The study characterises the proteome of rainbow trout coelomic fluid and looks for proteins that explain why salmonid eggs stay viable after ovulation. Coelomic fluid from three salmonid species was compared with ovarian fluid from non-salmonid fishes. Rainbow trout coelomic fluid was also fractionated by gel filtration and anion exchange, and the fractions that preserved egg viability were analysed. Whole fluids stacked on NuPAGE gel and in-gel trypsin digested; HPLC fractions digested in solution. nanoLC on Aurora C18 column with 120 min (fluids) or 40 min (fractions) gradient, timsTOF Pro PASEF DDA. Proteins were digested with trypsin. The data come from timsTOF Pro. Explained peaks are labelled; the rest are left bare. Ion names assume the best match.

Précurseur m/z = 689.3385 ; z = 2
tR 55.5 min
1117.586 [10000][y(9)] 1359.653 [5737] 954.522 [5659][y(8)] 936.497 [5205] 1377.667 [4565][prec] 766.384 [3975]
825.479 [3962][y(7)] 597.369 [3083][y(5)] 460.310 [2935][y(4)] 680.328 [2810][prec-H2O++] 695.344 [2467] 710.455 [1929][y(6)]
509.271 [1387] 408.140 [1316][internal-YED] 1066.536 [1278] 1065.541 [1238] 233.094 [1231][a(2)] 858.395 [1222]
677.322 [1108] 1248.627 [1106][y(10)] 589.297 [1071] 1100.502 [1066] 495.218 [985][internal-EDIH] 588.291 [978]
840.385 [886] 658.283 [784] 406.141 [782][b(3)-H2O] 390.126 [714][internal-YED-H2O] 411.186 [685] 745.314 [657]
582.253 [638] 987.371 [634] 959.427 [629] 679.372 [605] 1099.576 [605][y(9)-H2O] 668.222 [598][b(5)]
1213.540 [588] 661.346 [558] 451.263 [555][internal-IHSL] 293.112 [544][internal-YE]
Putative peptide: EMYEDIHSLIK
Reliability: secure, 99%
Runners-up: none in contention
PTMs: none
Mass error: -1.6 ppm
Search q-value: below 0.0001
Precursor neutral mass: 1376.662 Da
Order not shown by the fragments: S8-K11